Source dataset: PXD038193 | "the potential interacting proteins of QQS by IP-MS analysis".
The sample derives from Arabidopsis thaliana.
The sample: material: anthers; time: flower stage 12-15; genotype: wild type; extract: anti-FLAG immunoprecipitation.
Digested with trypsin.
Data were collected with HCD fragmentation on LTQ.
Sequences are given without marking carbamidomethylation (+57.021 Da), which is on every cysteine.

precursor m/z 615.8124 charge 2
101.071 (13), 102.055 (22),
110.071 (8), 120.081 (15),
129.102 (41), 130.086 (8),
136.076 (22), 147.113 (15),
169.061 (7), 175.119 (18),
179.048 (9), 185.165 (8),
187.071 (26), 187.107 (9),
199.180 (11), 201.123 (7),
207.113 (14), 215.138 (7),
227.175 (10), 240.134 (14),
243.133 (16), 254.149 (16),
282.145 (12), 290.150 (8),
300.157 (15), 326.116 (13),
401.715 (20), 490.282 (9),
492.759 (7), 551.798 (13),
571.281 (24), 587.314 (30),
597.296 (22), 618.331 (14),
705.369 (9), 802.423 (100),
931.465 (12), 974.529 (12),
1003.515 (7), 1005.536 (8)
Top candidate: EGLEPSQAMIR
Estimated confidence: 99%
Could also be: nothing close
Molecular formula: C51H87N15O18S
Calculated monoisotopic mass: 1229.6074 Da
Precursor error: +2.3 ppm
Explained intensity: 44%
Precursor neutral mass: 1229.610 Da
Assignments: 101.071 immonium Q | 102.055 a1 | 169.061 b2-H2O | 175.119 y1 | 187.071 b2 | 215.138 internal LE-CO | 243.133 internal LE | 282.145 b3-H2O | 300.157 b3 | 401.715 y7^2+ | 490.282 y4 | 705.369 y6 | 802.423 y7 | 931.465 y8